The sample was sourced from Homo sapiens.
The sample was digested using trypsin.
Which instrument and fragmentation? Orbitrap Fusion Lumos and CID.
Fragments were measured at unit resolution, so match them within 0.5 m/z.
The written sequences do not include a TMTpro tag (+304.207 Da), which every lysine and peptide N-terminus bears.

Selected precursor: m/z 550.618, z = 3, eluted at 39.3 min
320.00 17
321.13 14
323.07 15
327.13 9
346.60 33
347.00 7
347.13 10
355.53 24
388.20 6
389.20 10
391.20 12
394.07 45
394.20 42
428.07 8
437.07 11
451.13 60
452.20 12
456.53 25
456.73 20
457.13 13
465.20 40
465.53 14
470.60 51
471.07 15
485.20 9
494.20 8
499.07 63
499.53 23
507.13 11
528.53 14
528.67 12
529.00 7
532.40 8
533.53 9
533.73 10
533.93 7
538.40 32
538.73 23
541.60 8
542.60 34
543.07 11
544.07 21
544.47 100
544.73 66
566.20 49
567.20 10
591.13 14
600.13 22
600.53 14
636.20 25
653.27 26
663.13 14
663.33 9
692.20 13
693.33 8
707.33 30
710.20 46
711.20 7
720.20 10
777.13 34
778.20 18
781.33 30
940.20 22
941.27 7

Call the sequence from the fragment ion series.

The precursor at m/z 550.618, charge 3+, has a neutral mass of 1648.832 Da.

Reading the y ions from the C-terminus, with water plus a proton (19.018) as the start:
y1 451.13: +432.11 = K(+304.21)
y2 566.20: +115.07 = D
y3 653.27: +87.07 = S
y4 710.20: +56.93 = G
From the last y ion up to MH+: 939.64 = an unresolved gap

b series from the N-terminal end, starting value H+ (1.007):
b 663.13: +662.12 = an unresolved gap
b 720.20: +57.07 = G
b 777.13: +56.93 = G
b 940.20: +163.07 = Y

Result: [gap 662.12]GGYGSDK, incomplete where a mass is shown.

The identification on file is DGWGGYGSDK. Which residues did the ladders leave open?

662.12 Da is [TMTpro]-DGW, whose residues add up to 662.335.
Whole peptide: calculated 1648.834 Da, measured 1648.832.

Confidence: secure, 99%
Peak identities: parent-H2O(3+) = 544.47; b7(2+) = 499.07; y1 = 451.13; b6(2+) = 470.60; y2 = 566.20; y4 = 710.20; b8(2+) = 542.60; b5 = 777.13; y3 = 653.27; y3-NH3 = 636.20; y4(2+) = 355.53; b6 = 940.20; b9(2+) = 600.13; b5+i = 778.20; b9-H2O(2+) = 591.13; y6(2+) = 465.53; b3 = 663.13; y4-H2O or a4 = 692.20; y1+i = 452.20; y5(2+) = 437.07; b4 = 720.20; b5(2+) = 389.20; y2+i = 567.20; b8-H2O(2+) = 533.73; y3(2+) = 327.13; y7(2+) = 494.20; y4+i = 711.20; b6+i = 941.27